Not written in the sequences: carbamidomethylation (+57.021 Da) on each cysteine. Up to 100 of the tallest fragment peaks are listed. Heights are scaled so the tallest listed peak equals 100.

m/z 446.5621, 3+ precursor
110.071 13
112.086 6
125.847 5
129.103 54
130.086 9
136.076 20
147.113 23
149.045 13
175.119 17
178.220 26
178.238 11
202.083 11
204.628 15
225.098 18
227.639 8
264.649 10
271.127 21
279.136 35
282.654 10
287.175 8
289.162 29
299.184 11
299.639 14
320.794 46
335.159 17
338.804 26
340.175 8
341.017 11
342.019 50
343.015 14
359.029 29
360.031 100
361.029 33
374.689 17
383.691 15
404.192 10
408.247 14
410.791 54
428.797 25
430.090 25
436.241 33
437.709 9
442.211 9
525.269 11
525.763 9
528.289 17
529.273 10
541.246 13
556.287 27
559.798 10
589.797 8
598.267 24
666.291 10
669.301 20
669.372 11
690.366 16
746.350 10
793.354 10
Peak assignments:
ion	m/z
y1	175.119
y2	289.162
y3	404.192
y4	541.246
y4++	271.127
y5	598.267
y5++	299.639
y6	669.301
y6++	335.159
b6	556.287
b7	669.372
b11++	525.269
a6	528.289
H immonium	110.071
R-NH3 immonium	112.086
Match: GDRAGVLAGHDNR [secure, 99%]
Mods: none; Calculated monoisotopic mass: 1336.6596 Da; Precursor mass error: +3.6 ppm; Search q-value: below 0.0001; Neutral mass: 1336.664 Da; Residues the ladder does not order: G1-V6

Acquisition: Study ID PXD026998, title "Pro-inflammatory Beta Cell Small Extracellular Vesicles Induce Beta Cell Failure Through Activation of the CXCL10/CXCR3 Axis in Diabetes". The sample was sourced from Mus musculus. Sample conditions: strain: MIN6; material: small extracellular vesicles from beta cells; treatment: pro-inflammatory cytokines. Protease for the digest: trypsin. Acquisition details: instrument Orbitrap Fusion Lumos, fragmentation HCD.